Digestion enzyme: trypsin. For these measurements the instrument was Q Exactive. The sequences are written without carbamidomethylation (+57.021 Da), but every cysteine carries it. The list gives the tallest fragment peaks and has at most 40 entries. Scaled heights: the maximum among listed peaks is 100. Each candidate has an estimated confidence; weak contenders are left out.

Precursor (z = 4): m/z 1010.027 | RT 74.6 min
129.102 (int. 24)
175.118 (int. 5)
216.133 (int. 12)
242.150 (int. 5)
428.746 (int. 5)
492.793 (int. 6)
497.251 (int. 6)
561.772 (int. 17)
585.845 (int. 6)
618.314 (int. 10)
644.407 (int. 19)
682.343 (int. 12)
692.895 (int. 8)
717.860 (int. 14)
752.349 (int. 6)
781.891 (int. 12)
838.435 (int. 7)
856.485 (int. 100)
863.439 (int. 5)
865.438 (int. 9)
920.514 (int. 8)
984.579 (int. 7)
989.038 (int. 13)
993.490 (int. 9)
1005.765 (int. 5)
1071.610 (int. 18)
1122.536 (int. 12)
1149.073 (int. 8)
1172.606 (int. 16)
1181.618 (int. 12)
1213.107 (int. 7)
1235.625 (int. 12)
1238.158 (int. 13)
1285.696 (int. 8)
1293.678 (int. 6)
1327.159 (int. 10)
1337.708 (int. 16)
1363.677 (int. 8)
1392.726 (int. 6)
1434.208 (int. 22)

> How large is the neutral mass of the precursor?
Subtract 1.00728 from the m/z and multiply the result by 4: 4036.079 Da.

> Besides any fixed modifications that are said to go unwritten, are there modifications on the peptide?
No modification to report.

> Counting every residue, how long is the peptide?
35 residues in total.

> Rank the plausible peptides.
{"KLHDEEIQELQAQIQEQHVQIDVDVSKPDLTAALR": "99%"}

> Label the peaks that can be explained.
y1 175.12 | int SK 216.13 | int IQ 242.15 | y8^2+ 428.75 | y9^2+ 492.79 | b8^2+ 497.25 | b9^2+ 561.77 | y11^2+ 585.85 | b10^2+ 618.31 | y6 644.41 | b11^2+ 682.34 | y13^2+ 692.90 | b12^2+ 717.86 | b6 752.35 | b13^2+ 781.89 | b14^2+ 838.44 | y8 856.49 | b7 865.44 | y17^2+ 920.51 | y9 984.58 | y18^2+ 989.04 | b8 993.49 | precursor-17^4+ 1005.77 | y10 1071.61 | b9 1122.54 | b19^2+ 1149.07 | y21-18^2+ 1172.61 | y21^2+ 1181.62 | b20^2+ 1213.11 | b10 1235.63 | y22^2+ 1238.16 | y12 1285.70 | y23-17^2+ 1293.68 | b22^2+ 1327.16 | y24^2+ 1337.71 | b11 1363.68 | y25-18^2+ 1392.73 | b24^2+ 1434.21

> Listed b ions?
b6, b7, b8, b9, b10, b11, b12, b13, b14, b19, b20, b22 and b24.

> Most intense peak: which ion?
The annotation at m/z 856.485 is y8, which stands for the last 8 residues (PDLTAALR), charge 1+.

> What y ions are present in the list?
y1, y6, y8, y9, y10, y11, y12, y13, y17, y18, y21, y22 and y24.